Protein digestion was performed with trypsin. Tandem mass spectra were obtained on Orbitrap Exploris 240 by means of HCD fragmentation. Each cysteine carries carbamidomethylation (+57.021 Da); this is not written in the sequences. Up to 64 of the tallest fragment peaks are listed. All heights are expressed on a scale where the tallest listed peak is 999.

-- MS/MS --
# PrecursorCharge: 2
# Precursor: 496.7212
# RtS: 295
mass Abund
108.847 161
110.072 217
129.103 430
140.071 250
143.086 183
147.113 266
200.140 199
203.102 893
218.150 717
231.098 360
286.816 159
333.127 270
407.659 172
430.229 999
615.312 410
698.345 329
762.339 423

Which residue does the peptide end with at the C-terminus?
K, lysine.

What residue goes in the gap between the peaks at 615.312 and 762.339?
The gap comes to 147.027. The residue that fits is methionine (M) with oxidation, residue mass 147.035.

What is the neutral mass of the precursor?
M = (m/z − 1.00728) × 2 = 991.428 Da.

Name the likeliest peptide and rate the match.
1. TEM(ox)GQPDAK (99%)

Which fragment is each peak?
ion	m/z
y1-H2O	129.10
y1	147.11
y2-H2O	200.14
a2	203.10
y2	218.15
b2	231.10
y4	430.23
y6	615.31
y7-CH4SO	698.35
y7	762.34